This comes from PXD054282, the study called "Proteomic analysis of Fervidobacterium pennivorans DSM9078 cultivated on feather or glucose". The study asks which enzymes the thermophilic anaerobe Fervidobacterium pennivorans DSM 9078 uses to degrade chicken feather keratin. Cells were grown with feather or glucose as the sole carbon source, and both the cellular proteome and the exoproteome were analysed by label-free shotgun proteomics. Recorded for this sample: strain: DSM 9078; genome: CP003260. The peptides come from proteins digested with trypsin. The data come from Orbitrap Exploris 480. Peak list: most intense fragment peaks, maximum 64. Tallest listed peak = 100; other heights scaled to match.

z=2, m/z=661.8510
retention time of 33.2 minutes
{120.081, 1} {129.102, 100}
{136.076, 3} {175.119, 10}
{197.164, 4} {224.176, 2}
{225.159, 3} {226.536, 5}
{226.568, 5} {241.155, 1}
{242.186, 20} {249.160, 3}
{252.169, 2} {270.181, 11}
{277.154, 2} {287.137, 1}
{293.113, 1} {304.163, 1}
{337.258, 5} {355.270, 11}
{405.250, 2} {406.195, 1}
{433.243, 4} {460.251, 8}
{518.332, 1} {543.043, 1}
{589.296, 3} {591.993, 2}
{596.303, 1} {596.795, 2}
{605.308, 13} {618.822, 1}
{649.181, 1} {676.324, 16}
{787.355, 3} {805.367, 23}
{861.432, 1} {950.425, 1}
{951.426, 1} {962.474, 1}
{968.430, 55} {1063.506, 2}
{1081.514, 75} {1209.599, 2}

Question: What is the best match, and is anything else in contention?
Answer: LKLYESEGVER 99%

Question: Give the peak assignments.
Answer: 136.08 imm Y, 175.12 y1+, 224.18 b2-H2O+, 225.16 b2-NH3+, 242.19 b2+, 249.16 internal-LY-CO, 277.15 internal-LY, 287.14 y2-NH3+, 293.11 internal-YE, 304.16 y2+, 337.26 b3-H2O+, 355.27 b3+, 405.25 internal-KLY, 406.20 internal-LYE, 460.25 y4+, 518.33 b4+, 589.30 y5+, 596.30 y10-H2O++, 596.80 y10-NH3++, 605.31 y10++, 676.32 y6+, 787.36 y7-H2O+, 805.37 y7+, 950.43 y8-H2O+, 951.43 y8-H2O+ 13C, 968.43 y8+, 1063.51 y9-H2O+, 1081.51 y9+, 1209.60 y10+

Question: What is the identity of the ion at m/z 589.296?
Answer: Ion y5+ is the peak at m/z 589.296: the last 5 residues (EGVER), charge 1+.

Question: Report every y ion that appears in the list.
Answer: y1, y2, y4, y5, y6, y7, y8, y9 and y10.

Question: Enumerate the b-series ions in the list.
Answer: b2, b3 and b4.